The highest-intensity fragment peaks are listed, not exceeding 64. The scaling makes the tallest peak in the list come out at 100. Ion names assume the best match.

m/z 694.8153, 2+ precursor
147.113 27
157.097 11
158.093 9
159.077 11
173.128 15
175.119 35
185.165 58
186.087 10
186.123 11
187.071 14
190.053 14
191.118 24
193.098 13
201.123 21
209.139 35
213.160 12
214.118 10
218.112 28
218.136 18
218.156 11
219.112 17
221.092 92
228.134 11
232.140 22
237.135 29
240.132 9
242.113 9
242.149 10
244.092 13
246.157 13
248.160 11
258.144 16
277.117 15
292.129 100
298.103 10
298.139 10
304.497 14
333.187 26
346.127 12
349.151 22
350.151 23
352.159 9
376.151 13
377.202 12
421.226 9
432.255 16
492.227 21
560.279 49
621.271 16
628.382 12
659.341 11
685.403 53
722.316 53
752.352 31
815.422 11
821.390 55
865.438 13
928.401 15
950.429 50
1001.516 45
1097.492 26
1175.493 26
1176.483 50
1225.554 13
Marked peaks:
147.113 → y1
377.202 → y3
492.227 → y4
621.271 → y5
722.316 → y6
821.390 → y7
950.429 → y8
1097.492 → y9
1225.554 → y11
221.092 → b2
292.129 → b3
258.144 → y2-H2O
193.098 → a2
Possible peptides:
1. YGAFEVTEDTEK (almost certain, 99%)
PTMs: none
Molecular formula: C61H89N13O24
Calculated monoisotopic mass: 1387.6143 Da
Error: +1.2 ppm
Share of listed intensity explained: 33%
Protein's organism: Homo sapiens

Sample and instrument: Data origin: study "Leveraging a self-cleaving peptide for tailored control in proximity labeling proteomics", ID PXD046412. The sample under study is from Homo sapiens. Experimental condition: material: cells; extract: streptavidin pull-down of biotinylated proteins. Digest: trypsin. For these measurements the instrument was Q Exactive HF. The peak lists were processed by MaxQuant, which moves fragments of known charge to their 1+ m/z.